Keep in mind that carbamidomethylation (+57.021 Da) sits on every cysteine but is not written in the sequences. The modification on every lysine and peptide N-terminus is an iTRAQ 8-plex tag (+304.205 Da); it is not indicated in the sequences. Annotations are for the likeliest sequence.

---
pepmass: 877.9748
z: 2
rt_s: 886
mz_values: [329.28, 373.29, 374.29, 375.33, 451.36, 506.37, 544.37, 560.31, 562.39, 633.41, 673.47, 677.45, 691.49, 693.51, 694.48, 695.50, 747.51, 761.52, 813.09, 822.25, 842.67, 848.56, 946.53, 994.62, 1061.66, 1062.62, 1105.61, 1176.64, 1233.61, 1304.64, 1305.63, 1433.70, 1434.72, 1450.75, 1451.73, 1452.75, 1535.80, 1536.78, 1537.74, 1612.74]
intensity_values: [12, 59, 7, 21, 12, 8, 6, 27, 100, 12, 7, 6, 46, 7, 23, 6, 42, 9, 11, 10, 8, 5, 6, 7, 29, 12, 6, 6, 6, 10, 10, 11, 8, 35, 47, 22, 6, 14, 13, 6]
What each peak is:
451.36 y(1)
633.41 b(3)
673.47 y(9)-H2O²⁺
677.45 y(3)-NH3
694.48 y(3)
695.50 y(3) M+1
761.52 b(4)
946.53 b(6)
994.62 y(6)
1061.66 b(7)
1062.62 b(7) M+1
1105.61 y(7)-NH3
1233.61 y(8)-NH3
1304.64 b(9)
Rank 1: SLQQNADNEK - confident, 99%
Modified residues: only the fixed ones | Elemental formula: C59[13C]14H123N21[15N]2O26 | Error: -4.0 ppm | Matched intensity: 22% | Bond coverage: 5 of 9

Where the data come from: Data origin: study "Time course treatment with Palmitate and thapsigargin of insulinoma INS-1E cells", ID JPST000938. Sampled organism(s): Rattus rattus. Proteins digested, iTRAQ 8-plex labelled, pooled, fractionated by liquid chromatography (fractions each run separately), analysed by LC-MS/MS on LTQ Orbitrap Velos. Recorded for this sample: material: INS-1E insulinoma cells; strain: INS-1E. The digesting enzyme was trypsin. MS2 spectra: CID, acquired on LTQ Orbitrap Velos. Fragment m/z values are accurate only to about 0.5.